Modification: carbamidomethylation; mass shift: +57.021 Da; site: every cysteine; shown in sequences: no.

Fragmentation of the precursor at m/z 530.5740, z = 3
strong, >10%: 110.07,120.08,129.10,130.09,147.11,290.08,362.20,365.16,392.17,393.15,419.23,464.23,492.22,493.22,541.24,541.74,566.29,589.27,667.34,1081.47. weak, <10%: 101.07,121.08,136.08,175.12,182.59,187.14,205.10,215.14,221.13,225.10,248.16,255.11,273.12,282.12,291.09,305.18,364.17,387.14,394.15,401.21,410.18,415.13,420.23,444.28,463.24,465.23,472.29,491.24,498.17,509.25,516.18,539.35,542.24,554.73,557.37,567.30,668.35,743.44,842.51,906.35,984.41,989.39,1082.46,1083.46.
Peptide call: none found
Measured neutral mass: 1588.700 Da

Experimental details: The sample was sourced from Oryza sativa. Conditions of this sample: strain: Zhonghua 11 (japonica); material: seedlings; extract: anti-FLAG immunoprecipitation, in-gel trypsin digest. Acquisition was done on LTQ Orbitrap Velos. MS2 resolution: low (0.5 m/z tolerance).